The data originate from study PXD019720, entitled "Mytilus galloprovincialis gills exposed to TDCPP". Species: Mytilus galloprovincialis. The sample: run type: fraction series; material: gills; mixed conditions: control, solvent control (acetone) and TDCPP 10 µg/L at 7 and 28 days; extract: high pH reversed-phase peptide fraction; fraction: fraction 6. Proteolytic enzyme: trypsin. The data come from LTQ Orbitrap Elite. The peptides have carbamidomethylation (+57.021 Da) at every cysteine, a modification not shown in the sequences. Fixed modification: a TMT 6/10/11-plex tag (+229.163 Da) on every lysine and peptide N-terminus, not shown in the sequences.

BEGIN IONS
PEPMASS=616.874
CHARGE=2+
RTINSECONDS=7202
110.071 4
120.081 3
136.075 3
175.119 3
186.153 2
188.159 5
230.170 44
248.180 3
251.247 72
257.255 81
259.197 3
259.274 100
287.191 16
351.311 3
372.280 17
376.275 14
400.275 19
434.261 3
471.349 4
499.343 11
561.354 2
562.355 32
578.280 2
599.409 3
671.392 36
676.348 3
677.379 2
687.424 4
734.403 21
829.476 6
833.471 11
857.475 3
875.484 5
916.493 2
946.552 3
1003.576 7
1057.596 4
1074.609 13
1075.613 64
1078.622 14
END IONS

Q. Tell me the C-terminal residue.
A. K (lysine).

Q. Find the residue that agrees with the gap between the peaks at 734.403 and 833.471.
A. The residue mass of valine (V) is 99.068, which matches the gap of 99.068.

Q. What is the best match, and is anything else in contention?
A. GIVGDWK
Confidence in the match: 0.99

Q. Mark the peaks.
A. y1 at 376.28, y2 at 562.36, y3 at 677.38, y4 at 734.40, y5 at 833.47, y6 at 946.55, b1 at 287.19, b2 at 400.28, b3 at 499.34, b5 at 671.39, b6 at 857.48, a1 at 259.20, a2 at 372.28, a3 at 471.35, a6 at 829.48, intact tag at 230.17

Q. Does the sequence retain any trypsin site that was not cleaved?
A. No.

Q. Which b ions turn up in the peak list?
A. b1, b2, b3, b5 and b6.

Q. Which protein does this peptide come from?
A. Sulfotransferase domain-containing protein (MGAL_10B026781, A0A8B6GD85), residues 201 to 207 (other genes whose proteins hold it: 2).

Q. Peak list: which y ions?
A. y1, y2, y3, y4, y5 and y6.